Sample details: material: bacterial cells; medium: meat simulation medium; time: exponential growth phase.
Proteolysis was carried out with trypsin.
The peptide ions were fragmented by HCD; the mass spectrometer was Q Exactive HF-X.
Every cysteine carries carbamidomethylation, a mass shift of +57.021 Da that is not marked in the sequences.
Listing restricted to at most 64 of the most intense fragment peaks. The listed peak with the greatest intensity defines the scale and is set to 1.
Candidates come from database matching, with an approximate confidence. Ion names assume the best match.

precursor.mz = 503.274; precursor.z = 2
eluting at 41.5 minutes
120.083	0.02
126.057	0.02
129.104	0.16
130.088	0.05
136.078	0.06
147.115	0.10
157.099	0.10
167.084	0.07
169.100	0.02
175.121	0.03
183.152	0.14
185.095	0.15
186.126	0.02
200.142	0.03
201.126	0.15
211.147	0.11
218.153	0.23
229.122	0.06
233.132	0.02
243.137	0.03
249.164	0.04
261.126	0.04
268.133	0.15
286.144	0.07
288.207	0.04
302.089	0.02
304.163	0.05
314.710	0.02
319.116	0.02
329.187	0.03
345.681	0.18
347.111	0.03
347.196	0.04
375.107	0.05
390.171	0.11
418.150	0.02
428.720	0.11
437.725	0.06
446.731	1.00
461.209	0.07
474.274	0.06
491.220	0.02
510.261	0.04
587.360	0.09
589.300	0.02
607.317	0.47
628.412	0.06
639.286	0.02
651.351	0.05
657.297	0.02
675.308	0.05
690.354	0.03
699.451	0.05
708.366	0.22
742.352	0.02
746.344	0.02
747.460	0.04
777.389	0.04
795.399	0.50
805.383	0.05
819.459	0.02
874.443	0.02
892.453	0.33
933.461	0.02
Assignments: y1 (147.115); y2 (218.153); y3 (347.196); y4 (510.261); y5 (607.317); y5^2 (304.163); y6 (708.366); y7 (795.399); y8 (892.453); y8^2 (446.731); b2 (211.147); y1-H2O (129.104); y1-NH3 (130.088); y2-H2O (200.142); y2-NH3 (201.126); y3-H2O (329.187); y6-H2O (690.354); y6-H2O^2 (345.681); y7-H2O (777.389); y8-H2O (874.443); y8-H2O^2 (437.725); a2 (183.152); int(PS-CO) (157.099); int(PS-H2O) (167.084); int(PS) (185.095); int(PY-CO) (233.132); int(PY) (261.126); int(PST-H2O) (268.133); int(PST) (286.144); int(PYE) (390.171); int(PYEA) (461.209); int(TPYE) (491.220); int(PSTPYE) (675.308); immonium Y (136.078)
Top hit: IPSTPYEAK
Match confidence: 99%
Modified residues: none
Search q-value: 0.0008
From protein: Alpha-ketoacid dehydrogenase subunit beta (pdhB, A0A1D2LSI4)
Organism: Brochothrix thermosphacta
Observed mass: 1004.533 Da
Cleavage: one end was not made by the enzyme